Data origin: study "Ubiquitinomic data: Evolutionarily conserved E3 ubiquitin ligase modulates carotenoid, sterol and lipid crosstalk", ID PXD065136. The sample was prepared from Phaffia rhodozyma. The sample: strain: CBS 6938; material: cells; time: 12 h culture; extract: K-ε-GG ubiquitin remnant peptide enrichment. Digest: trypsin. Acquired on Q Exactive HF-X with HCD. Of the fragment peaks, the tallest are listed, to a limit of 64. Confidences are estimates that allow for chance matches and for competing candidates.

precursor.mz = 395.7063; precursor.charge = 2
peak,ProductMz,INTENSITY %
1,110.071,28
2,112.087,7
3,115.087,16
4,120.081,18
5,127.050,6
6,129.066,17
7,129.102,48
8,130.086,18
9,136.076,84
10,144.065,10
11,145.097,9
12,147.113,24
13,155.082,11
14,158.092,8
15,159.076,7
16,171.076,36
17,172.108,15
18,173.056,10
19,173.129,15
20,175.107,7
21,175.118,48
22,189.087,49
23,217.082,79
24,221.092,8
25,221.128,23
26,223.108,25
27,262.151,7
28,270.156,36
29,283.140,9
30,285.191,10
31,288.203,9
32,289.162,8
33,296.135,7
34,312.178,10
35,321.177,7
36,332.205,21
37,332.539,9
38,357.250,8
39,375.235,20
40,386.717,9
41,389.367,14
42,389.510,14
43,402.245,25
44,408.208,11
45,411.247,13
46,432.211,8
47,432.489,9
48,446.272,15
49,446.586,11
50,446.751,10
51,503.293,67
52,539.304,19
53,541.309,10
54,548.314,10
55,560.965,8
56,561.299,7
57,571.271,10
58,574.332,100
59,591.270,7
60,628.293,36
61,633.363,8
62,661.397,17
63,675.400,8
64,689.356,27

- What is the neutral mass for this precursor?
  789.398 Da, the result of (m/z minus 1.00728) times 2.

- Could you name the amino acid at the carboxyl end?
  R, arginine.

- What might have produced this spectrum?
  TDAGALSR
Confidence: 0.99

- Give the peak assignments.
  y1 +R 175.118
y2 +S 262.151
y3 +L 375.235
y4 +A 446.272
y5 +G 503.293
y6 +A 574.332
y7 +D 689.356
b2 +TD 217.082
y1-NH3 158.092
a2 189.087
imm(R-NH3) 112.087

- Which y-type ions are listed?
  y1, y2, y3, y4, y5, y6 and y7.

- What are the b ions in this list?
  b2.

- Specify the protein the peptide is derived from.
  DNA-directed RNA polymerase (A0A0F7SNT0), residues 910 to 917.

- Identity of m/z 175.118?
  m/z: 175.118 | Ion: y1 | Description: the last residue (R), charge 1+